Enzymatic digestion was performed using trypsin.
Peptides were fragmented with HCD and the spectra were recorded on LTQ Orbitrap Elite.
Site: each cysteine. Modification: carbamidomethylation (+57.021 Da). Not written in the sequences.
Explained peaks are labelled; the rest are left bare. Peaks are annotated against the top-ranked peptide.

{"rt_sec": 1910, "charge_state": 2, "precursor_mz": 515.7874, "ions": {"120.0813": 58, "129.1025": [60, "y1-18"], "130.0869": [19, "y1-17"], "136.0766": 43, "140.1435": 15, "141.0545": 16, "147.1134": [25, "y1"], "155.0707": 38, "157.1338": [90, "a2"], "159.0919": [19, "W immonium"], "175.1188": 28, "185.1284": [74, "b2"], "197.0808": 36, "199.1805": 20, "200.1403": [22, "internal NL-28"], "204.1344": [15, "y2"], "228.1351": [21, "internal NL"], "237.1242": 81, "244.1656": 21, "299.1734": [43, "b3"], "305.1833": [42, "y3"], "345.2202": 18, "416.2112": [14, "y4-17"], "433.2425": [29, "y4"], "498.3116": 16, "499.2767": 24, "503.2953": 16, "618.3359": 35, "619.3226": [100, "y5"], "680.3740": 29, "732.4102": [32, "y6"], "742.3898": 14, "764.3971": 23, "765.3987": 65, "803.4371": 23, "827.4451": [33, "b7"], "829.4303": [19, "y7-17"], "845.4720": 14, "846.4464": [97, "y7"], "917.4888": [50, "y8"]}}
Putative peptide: LANLWQTGK
Conf.: very strong
Next best: none close
PTMs: none; Formula: C47H75N13O13; Precursor mass error: -0.5 ppm; Share of listed intensity explained: 56%; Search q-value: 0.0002; Residues the ladder does not order: none